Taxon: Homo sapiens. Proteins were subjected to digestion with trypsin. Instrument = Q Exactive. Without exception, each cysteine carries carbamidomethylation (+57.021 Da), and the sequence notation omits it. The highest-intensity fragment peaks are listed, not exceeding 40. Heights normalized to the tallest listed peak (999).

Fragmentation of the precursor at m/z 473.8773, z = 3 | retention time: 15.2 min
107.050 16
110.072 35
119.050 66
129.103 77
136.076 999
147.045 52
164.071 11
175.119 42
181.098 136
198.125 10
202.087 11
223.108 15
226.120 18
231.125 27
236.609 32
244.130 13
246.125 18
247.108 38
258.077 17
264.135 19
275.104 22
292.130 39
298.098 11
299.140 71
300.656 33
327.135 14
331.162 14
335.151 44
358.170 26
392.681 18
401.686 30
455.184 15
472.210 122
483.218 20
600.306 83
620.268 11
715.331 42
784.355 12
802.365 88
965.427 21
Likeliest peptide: YQYYSN[+0.9840]KHCR [99%]
Formula: C62H86N18O19S
Theoretical neutral mass: 1418.6037 Da
Mass error: +4.5 ppm
Backbone bonds with an ion: 8 of 9
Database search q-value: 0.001
From protein: Phospholipase A2, membrane associated (PLA2G2A, P14555)
Residues: 129-138
Taxon: Homo sapiens
Residues the ladder does not order: Y1-Q2
Annotated peaks: 136.076 (imm(Y)), 472.210 (y3), 802.365 (y6), 600.306 (y4), 299.140 (int(YY-CO)), 335.151 (y2), 175.119 (y1), 715.331 (y5), 292.130 (b2), 110.072 (imm(H)), 300.656 (y4 2+), 236.609 (y3 2+), 401.686 (y6 2+), 358.170 (y5 2+), 275.104 (b2-NH3), 965.427 (y7), 483.218 (y7 2+), 264.135 (a2), 392.681 (y6-H2O 2+), 327.135 (int(YY)), 331.162 (int(SN[+0.9840]K)), 244.130 (int(N[+0.9840]K)), 784.355 (y6-H2O), 298.098 (int(HC)), 620.268 (y9-NH3 2+)